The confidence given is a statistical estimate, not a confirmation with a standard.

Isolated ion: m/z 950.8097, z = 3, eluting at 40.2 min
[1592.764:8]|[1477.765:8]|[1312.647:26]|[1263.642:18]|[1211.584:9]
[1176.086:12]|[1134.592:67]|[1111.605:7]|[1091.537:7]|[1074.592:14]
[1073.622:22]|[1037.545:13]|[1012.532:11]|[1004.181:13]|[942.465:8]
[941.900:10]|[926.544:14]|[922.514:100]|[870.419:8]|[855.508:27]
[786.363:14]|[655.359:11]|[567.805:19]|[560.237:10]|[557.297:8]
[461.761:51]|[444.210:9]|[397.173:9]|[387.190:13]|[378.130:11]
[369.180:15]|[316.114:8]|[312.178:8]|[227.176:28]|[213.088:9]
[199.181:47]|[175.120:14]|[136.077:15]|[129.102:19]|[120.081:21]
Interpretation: ILSDAGIENVVFDDVEPDPGLETIHR 99%
Molecular formula: C125H196N32O44 | Calculated mass: 2849.4083 Da | Mass error: -0.4 ppm | Matched intensity: 69% | Bonds covered: 13 of 25 | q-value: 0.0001 | Protein: Alcohol dehydrogenase (SAMN02745219_01399, A0A1M6F877) | Residues: 54-79 | Order taken from the database: S3-A5, I7-V10, D13-V15, P19-L21, E22-I24
Fragment ions:
922.514  y(8)
1134.592  y(10)
461.761  y(8)++
199.181  a(2)
227.176  b(2)
1312.647  y(24)++
120.081  imm. F
567.805  y(10)++
1263.642  y(11)
175.120  y(1)
387.190  internal LSDA
1037.545  y(9)
1176.086  y(21)++
378.130  internal FDD
655.359  y(5)
1012.532  b(10)
213.088  internal PD
1592.764  y(14)
557.297  b(6)
312.178  y(2)
870.419  y(15)++
1111.605  b(11)

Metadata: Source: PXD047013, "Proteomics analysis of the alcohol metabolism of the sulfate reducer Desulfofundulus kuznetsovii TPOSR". Biological source: Desulfofundulus sp. TPOSR. Sample details: strain: TPOSR (DSM 110707); genome: GCF_011393055.1; material: cells; treatment: lactate (20 mM) as electron donor; time: mid-exponential phase. Enzyme used for proteolysis: trypsin. Instrument = Orbitrap Exploris 480; fragmentation = HCD.